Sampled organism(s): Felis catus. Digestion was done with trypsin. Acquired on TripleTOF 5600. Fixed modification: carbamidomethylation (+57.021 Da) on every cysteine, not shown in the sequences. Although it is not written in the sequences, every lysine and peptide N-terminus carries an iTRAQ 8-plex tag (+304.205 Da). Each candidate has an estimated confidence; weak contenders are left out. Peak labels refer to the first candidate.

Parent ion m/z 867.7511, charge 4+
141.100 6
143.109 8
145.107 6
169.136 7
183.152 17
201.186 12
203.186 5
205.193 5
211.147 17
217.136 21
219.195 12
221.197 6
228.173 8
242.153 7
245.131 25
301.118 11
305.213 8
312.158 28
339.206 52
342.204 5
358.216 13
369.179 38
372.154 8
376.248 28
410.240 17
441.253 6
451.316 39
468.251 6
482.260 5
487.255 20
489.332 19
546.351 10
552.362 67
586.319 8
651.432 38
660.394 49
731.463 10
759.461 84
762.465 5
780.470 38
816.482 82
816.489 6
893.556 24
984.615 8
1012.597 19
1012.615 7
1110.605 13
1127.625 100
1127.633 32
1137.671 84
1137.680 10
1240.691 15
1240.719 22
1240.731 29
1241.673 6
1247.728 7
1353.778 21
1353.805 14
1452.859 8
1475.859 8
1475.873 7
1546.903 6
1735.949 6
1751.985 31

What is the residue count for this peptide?
Its length is 28 residues.

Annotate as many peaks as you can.
759.461: b5
552.362: y2
660.394: b4
451.316: y1
780.470: y4
651.432: y3
1127.633: b9
1751.985: b15
376.248: b1
893.556: y5
1240.719: b10
487.255: int. PFLE
489.332: b2
410.240: int. APLQ
1353.805: b11
1110.605: b9-NH3
731.463: a5
546.351: b3
1137.680: y7
984.615: a8
305.213: cleaved tag
1452.859: b12
586.319: int. PFLEV
1247.728: y8-H2O
1475.873: y10
1012.615: b8
816.489: b6
1546.903: y11
762.465: y4-H2O

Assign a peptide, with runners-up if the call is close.
1. ALGNVGPVDLLVNNAAVAPLQPFLEVTK (confidence 0.99)